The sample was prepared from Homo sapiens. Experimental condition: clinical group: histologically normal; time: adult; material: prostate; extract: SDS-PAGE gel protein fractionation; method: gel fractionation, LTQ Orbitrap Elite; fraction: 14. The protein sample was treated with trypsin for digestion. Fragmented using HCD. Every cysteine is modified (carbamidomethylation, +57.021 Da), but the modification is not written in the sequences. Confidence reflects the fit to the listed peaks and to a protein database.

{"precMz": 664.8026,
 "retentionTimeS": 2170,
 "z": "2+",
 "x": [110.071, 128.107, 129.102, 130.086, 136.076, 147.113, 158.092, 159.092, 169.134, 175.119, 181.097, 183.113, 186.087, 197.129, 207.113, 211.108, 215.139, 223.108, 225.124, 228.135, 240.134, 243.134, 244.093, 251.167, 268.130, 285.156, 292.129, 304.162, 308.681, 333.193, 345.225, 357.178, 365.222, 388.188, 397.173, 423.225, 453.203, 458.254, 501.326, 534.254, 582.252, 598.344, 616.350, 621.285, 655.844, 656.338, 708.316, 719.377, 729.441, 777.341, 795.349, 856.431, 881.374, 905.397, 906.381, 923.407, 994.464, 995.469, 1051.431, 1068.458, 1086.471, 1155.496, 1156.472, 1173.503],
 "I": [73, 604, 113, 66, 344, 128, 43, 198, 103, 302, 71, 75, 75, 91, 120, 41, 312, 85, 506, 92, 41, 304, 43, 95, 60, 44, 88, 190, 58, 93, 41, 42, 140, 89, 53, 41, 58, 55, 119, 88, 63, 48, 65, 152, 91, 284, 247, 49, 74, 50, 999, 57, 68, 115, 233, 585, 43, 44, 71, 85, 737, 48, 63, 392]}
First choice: [Acetyl]-ISYQSSSTEER - firm, 99%
Modified residues: acetylation on the N-terminus; Formula: C54H85N15O24; Observed mass: 1327.591 Da; Stretches of unproven order: T8-E9
Annotation: 128.107 = a1, 136.076 = immonium Y, 158.092 = y1-NH3, 175.119 = y1, 215.139 = a2, 225.124 = b2-H2O, 243.134 = b2, 292.129 = internal YQ, 304.162 = y2, 388.188 = b3-H2O, 453.203 = y8-H2O++, 534.254 = b4, 621.285 = b5, 708.316 = b6, 777.341 = b7-H2O, 795.349 = b7, 905.397 = y8-H2O, 906.381 = y8-NH3, 923.407 = y8, 1068.458 = y9-H2O, 1086.471 = y9, 1155.496 = y10-H2O, 1156.472 = y10-NH3, 1173.503 = y10
Another precursor seems to contribute: LNENHSGELWK [z=2] - 147.113 = y1, 228.135 = b2, 333.193 = y2, 357.178 = b3, 719.377 = y6, 856.431 = y7, 881.374 = b8, 994.464 = b9